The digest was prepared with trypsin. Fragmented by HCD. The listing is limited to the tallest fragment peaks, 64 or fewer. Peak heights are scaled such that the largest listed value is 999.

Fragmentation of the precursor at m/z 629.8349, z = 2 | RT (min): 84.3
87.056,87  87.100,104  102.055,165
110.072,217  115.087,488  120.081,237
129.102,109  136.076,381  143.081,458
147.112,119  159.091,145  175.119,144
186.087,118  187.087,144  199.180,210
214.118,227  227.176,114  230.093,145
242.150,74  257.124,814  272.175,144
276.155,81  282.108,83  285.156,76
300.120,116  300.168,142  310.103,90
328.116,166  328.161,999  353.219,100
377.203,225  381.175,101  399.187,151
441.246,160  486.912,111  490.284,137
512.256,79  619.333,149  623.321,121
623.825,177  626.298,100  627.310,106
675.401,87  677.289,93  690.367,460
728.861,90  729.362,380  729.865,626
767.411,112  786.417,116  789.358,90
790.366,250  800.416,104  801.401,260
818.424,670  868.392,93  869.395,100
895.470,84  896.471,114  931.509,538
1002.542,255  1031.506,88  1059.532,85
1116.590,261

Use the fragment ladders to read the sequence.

The precursor's neutral mass is 1257.655 Da, given m/z 629.8349 and charge 2+.

y series, C-terminal end first, starting from the mass of water plus a proton (19.018):
y1 147.112: +128.094 = K
y2 276.155: +129.043 = E
y3 377.203: +101.048 = T
y4 490.284: +113.081 = L/I
y5 619.333: +129.049 = E
y6 690.367: +71.034 = A
y7 818.424: +128.057 = Q
y8 931.509: +113.085 = L/I
y9 1002.542: +71.033 = A
y10 1116.590: +114.048 = N
Interval from the last y ion to the full peptide (MH+): 142.07 = a gap consistent with A + A

b ladder, starting at 1.007 for a proton, read from the N-terminus:
b 143.081: +142.074 = a gap consistent with A + A
b 257.124: +114.043 = N
b 328.161: +71.037 = A
b 441.246: +113.085 = L/I

From these steps alone: <gap 142.074>NALQAELTEK. Any L could be I.

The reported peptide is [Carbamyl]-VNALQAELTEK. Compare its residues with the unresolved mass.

Gap 142.074 -> [Carbamyl]-V (142.074)
The peptide's calculated mass is 1257.656 Da.

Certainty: 0.99
Peak annotations:
147.11: y1
276.16: y2
377.20: y3
490.28: y4
619.33: y5
690.37: y6
818.42: y7
931.51: y8
1002.54: y9
1116.59: y10
143.08: b1
257.12: b2
328.16: b3
441.25: b4
129.10: y1-H2O
800.42: y7-H2O
801.40: y7-NH3
623.32: b6-NH3
115.09: a1
300.17: a3
186.09: NA internal
242.15: LQ internal
87.06: N immonium
102.06: E immonium